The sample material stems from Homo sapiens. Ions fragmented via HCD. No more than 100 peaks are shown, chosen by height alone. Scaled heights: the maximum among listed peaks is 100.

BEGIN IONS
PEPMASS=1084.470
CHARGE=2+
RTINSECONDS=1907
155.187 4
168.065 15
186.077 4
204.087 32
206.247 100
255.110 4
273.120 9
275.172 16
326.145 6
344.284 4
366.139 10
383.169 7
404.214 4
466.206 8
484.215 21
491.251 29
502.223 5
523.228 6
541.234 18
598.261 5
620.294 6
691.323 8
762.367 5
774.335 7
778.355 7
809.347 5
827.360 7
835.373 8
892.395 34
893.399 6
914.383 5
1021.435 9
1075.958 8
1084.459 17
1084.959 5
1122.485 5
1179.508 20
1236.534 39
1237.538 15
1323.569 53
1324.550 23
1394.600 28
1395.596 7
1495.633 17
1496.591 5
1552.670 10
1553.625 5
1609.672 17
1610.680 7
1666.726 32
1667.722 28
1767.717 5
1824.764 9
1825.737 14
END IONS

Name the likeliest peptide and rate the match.
AGSGAGTGGGTASGGTEGGSAESEGAK (confident, 99%)

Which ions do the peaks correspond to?
255.11 (b(4)-H2O) | 273.12 (b(4)) | 275.17 (y(3)) | 326.15 (b(5)-H2O) | 383.17 (b(6)-H2O) | 404.21 (y(4)) | 484.22 (b(7)-H2O) | 491.25 (y(5)) | 502.22 (b(7)) | 541.23 (b(8)-H2O) | 598.26 (b(9)-H2O) | 620.29 (y(6)) | 691.32 (y(7)) | 774.34 (b(11)) | 778.36 (y(8)) | 827.36 (b(12)-H2O) | 835.37 (y(9)) | 892.40 (y(10)) | 893.40 (y(10) isotope) | 914.38 (b(13)-H2O) | 1021.44 (y(11)) | 1075.96 (parent-NH3++) | 1084.46 (parent++) | 1084.96 (parent++ isotope) | 1122.49 (y(12)) | 1179.51 (y(13)) | 1236.53 (y(14)) | 1237.54 (y(14) isotope) | 1323.57 (y(15)) | 1394.60 (y(16)) | 1395.60 (y(16) isotope) | 1495.63 (y(17)) | 1552.67 (y(18)) | 1609.67 (y(19)) | 1610.68 (y(19) isotope) | 1666.73 (y(20)) | 1667.72 (y(20) isotope) | 1824.76 (y(22))

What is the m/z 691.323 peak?
m/z 691.323 is assigned as y(7), that is, the last 7 residues (AESEGAK), charge 1+.

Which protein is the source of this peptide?
Heterogeneous nuclear ribonucleoprotein D0 (HNRNPD, Q14103), residues 41 to 67.

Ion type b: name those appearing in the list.
b4, b7 and b11.

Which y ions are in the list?
y3, y4, y5, y6, y7, y8, y9, y10, y11, y12, y13, y14, y15, y16, y17, y18, y19, y20 and y22.